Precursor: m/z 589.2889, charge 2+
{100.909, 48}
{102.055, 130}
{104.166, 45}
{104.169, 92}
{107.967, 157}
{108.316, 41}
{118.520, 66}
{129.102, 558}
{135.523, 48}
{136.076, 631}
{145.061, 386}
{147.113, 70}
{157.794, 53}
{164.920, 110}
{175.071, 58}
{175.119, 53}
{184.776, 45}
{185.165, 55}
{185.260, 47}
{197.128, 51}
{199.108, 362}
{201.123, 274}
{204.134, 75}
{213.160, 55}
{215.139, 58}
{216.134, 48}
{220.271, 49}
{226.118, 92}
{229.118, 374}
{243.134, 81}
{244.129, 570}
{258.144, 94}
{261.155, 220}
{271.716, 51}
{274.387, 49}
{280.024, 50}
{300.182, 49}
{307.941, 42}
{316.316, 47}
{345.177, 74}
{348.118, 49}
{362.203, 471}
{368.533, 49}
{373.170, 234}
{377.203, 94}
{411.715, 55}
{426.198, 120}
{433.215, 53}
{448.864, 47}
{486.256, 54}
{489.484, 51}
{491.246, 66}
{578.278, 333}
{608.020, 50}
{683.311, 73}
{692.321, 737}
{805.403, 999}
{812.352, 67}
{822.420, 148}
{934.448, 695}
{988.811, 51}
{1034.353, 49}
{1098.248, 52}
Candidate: GSVEKC(cam)PLC(cam)K (prob. 90%)
Precursor error: +0.1 ppm
Intensity explained: 38%
Bond coverage: 4 of 9
Source protein: DnaJ homolog subfamily A member 4 (Dnaja4, Q9JMC3)
Residues: 146-155
Species: Mus musculus
Measured neutral mass: 1176.563 Da
Ion assignments: 147.113 y1 | 805.403 y6 | 934.448 y7 | 145.061 b2 | 244.129 b3 | 373.170 b4 | 129.102 y1-H2O | 226.118 b3-H2O | 216.134 a3 | 345.177 a4 | 102.055 imm(E)

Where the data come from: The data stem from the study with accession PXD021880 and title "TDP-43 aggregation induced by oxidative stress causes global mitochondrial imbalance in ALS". The sample was taken from Mus musculus. Protease for the digest: trypsin. Analysis was carried out on Q Exactive HF. Processing: isotope clusters collapsed and converted to charge 1; other peaks left as measured.